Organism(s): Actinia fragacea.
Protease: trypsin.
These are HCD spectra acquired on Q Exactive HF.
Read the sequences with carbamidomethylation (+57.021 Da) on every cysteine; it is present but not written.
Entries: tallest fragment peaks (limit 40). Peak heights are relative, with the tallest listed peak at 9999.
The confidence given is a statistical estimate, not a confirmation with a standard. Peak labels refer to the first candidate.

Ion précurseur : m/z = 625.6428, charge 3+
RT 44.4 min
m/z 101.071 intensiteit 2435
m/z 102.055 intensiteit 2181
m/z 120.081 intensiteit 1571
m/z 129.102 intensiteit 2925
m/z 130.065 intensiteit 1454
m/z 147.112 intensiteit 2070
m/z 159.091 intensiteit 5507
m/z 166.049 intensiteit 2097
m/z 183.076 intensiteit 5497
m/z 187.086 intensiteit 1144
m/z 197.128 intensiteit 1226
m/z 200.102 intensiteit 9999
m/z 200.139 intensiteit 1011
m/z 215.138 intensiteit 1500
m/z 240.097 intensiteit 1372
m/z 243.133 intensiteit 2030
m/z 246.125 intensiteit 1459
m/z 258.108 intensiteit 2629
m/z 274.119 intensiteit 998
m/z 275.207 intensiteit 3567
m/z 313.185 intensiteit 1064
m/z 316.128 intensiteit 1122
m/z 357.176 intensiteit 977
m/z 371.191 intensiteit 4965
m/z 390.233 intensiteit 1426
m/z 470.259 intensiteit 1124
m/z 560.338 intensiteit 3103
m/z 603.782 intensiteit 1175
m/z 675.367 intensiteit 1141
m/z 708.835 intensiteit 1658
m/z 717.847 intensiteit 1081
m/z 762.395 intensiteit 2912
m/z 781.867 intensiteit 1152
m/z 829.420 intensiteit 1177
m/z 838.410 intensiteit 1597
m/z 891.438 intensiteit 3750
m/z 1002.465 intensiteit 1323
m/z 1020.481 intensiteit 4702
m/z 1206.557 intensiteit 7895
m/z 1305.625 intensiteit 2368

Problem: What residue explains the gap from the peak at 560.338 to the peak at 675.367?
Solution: They sit 115.029 apart, and that matches aspartate (D) (residue mass 115.027).

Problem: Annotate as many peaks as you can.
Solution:
y1 +K 147.112
y2 +K 275.207
y3 +D 390.233
y5 +GL 560.338
y6 +D 675.367
y7 +S 762.395
y8 +E 891.438
y9 +E 1020.481
y10 +W 1206.557
y10++ 603.782
y11 +V 1305.625
y13++ +EQ 781.867
y14++ +L 838.410
b2 +AQ 200.102
b3 +L 313.185
y1-H2O 129.102
y9-H2O 1002.465
y12-NH3++ 708.835
b2-NH3 183.076
internal-LE-CO 215.138
internal-EQ-H2O 240.097
internal-LE 243.133
internal-EQ 258.108
internal-WE 316.128
internal-EQV 357.176
internal-QLE 371.191
internal-LEQV 470.259
Q immonium 101.071
E immonium 102.055
W immonium 159.091

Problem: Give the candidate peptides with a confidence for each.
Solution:
1. AQLEQVWEESDGLDKK | secure

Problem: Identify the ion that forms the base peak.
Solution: m/z 200.102 is b2: the first 2 residues (AQ), charge 1+.

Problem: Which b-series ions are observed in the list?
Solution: b2 and b3.